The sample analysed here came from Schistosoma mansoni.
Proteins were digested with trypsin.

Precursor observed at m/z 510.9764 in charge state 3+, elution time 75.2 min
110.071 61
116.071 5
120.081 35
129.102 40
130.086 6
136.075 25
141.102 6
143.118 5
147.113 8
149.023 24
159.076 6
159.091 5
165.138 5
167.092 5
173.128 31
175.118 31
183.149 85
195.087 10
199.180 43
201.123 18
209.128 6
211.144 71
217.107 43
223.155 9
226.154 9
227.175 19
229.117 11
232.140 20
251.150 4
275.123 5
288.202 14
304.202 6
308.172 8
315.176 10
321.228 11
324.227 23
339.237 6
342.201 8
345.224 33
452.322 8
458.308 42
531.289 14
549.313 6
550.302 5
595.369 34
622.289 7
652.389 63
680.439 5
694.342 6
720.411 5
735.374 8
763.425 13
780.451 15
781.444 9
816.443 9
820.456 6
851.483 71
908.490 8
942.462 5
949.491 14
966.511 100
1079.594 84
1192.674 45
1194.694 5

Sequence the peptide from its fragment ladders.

The precursor is at m/z 510.9764, its charge is 3+, and its neutral mass is 1529.907 Da.

With water plus a proton (19.018) as the starting point, the y ladder from the C-terminus reads:
y1 175.118: +156.100 = R
y2 232.140: +57.022 = G
y3 345.224: +113.084 = L/I
y4 458.308: +113.084 = L/I
y5 595.369: +137.061 = H
y6 652.389: +57.020 = G
y7 780.451: +128.062 = Q
y8 851.483: +71.032 = A
y9 966.511: +115.028 = D
y10 1079.594: +113.083 = L/I
y11 1192.674: +113.080 = L/I
Last y ion to MH+: 338.24 = a gap that this step does not resolve

Here is the b series, read from the N-terminus and starting from a proton (1.007):
b2 226.154: +225.147 = perhaps K + P (order unknown)
b3 339.237: +113.083 = L/I
b4 452.322: +113.085 = L/I
b6 680.439: +228.117 = perhaps D + L/I, or E + V (order unknown)

These steps get as far as [225.147]LLLDAQGHLLGR, leaving the gaps open. Mass does not tell L from I, so L stands for either.

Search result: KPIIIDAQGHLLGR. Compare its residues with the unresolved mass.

The gap of 225.147 is KP, calculated 225.148.
Total: 1529.904 Da calculated, 1529.907 Da from the precursor.

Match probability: 99%
Peak assignments:
966.511 y9
183.149 internal-PI-CO
1079.594 y10
211.144 internal-PI
851.483 y8
652.389 y6
110.071 imm(H)
1192.674 y11
199.180 internal-II-CO
458.308 y4
595.369 y5
345.224 y3
175.118 y1
324.227 internal-PII
232.140 y2
227.175 internal-II
201.123 internal-ID-CO
780.451 y7
949.491 y9-NH3
763.425 y7-NH3
321.228 b3-H2O
229.117 internal-ID
195.087 internal-GH
223.155 internal-HL-CO
226.154 b2
452.322 b4
342.201 internal-IID
308.172 internal-GHL
209.128 b2-NH3
339.237 b3
680.439 b6
167.092 internal-GH-CO
251.150 internal-HL